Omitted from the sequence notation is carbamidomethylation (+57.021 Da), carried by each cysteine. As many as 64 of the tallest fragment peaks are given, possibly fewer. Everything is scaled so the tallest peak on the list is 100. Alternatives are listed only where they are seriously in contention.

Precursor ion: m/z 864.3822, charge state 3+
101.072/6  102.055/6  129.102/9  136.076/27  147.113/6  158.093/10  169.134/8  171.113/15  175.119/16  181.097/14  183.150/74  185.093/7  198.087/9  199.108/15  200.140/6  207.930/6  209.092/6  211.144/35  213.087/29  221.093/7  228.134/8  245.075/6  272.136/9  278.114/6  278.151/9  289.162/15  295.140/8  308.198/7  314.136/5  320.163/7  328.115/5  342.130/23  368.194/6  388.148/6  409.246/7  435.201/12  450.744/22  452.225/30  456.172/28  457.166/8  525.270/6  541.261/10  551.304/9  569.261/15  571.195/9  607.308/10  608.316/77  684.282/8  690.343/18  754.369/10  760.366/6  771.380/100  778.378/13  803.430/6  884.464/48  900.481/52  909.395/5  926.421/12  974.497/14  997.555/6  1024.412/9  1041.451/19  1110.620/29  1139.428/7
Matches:
#1 AGGSDELS(ph)NIDPDENLLYGVYGGR (prob. 0.80)
#2 AGGS(ph)DELSNIDPDENLLYGVYGGR (prob. 0.10)
Observed mass: 2590.125 Da
Assigned peaks (first sequence):
771.38,y7
608.32,y6
884.46,y8
452.23,y4
213.09,internal DP
456.17,internal PDEN
136.08,imm. Y
342.13,internal PDE
1041.45,b11-H3PO4
175.12,y1
289.16,y3
569.26,internal PDENL
435.20,y4-NH3
926.42,b10-H3PO4
158.09,a3
1024.41,b10
272.14,y3-NH3
228.13,internal NI
320.16,internal YGV
1139.43,b11
185.09,internal DP-CO
221.09,internal YG
200.14,internal NI-CO
997.56,y9
278.11,internal YGG
101.07,a2
388.15,b5
245.08,internal DE
102.06,imm. E
328.12,internal DPD

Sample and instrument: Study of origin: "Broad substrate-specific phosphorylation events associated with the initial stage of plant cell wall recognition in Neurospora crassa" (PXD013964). Sample source (organism): Neurospora crassa. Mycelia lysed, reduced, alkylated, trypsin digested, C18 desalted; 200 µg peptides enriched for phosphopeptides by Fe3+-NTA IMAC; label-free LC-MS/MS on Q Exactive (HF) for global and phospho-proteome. Recorded for this sample: strain: FGSC 2489; genotype: wild type; medium: Vogel's salts, pre-grown on 2% sucrose; treatment: cellobiose; dose: 0.5%; time: 2 minute; extract: IMAC phosphopeptide enrichment. The protease here was trypsin.